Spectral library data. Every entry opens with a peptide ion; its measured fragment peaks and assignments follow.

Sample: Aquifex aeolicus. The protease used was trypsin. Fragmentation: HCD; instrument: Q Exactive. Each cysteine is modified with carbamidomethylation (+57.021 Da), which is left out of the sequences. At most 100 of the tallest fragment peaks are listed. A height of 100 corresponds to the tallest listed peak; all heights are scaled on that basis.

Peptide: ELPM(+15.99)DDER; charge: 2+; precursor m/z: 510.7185
389.655 100 y6++
453.734 76
215.139 54 a2+
771.398 48
714.309 40 y6-CH4SO+
357.657 32 y6-CH4SO++
778.307 32 y6+
175.119 23 y1+
304.162 23 y2+
157.096 22
906.459 20
243.133 19 b2+
534.217 18 y4+
197.127 17
681.257 16 y5+
227.103 16
809.402 15
240.134 15
213.086 14
680.357 14
386.203 13
545.308 13
433.748 12
221.096 12
183.148 12
159.076 11
199.107 11
469.177 10
226.120 10
451.163 10
223.103 10
589.312 10
421.995 10
185.091 9
397.857 9
258.108 9
201.123 9
207.950 9
337.056 9
245.097 9
258.989 8
Conf.: 99%